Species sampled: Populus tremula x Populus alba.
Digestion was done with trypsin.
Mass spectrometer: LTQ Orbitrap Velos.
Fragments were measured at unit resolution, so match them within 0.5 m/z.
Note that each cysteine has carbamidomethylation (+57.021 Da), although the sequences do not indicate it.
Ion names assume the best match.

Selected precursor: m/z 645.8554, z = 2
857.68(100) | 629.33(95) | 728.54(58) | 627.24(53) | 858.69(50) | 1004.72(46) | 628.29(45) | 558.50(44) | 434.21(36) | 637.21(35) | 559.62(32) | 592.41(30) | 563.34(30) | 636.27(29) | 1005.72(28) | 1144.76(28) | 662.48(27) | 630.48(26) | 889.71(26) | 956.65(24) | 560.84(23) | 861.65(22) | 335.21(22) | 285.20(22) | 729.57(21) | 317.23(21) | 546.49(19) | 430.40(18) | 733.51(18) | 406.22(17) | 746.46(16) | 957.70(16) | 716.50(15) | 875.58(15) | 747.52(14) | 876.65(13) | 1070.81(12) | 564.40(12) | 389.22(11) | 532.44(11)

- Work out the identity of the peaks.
  430.40 [y(4)]; 558.50 [y(5)]; 629.33 [y(6)]; 728.54 [y(7)]; 857.68 [y(8)]; 956.65 [y(9)]; 1070.81 [y(10)]; 335.21 [b(3)]; 434.21 [b(4)]; 563.34 [b(5)]; 662.48 [b(6)]; 733.51 [b(7)]; 861.65 [b(8)]; 1144.76 [b(11)]; 546.49 [b(5)-NH3]; 716.50 [b(7)-NH3]; 406.22 [a(4)]; 317.23 [y(3) or b(3)-H2O]; 637.21 [prec-H2O²⁺]; 564.40 [b(5) M+1]; 630.48 [y(6) M+1]; 729.57 [y(7) M+1]; 858.69 [y(8) M+1]; 957.70 [y(9) M+1]

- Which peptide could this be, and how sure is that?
  GYNVEVAQLGLK
Confidence in the match: 0.99

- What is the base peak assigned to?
  m/z 857.68 = y(8); the last 8 residues (EVAQLGLK), charge 1+.